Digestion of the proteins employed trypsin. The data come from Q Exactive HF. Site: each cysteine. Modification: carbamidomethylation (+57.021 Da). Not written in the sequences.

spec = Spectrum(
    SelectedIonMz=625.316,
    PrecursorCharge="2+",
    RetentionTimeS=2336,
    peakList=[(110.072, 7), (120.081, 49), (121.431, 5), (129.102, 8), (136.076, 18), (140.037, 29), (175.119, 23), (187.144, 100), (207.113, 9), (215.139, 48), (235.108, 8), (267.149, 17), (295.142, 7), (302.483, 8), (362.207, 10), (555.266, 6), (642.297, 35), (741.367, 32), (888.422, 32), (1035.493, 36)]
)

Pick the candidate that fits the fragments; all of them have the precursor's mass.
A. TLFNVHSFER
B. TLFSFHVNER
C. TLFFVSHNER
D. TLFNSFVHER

Pick C, TLFFVSHNER. How many b and y ions match? 5 for A, 5 for B, 8 for C and 5 for D.

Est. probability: 90%
Assigned peaks:
y1 175.119
y4 555.266
y5 642.297
y6 741.367
y7 888.422
y8 1035.493
b2 215.139
b3 362.207
a2 187.144
internal FF-CO 267.149
internal FF 295.142
imm(H) 110.072
imm(F) 120.081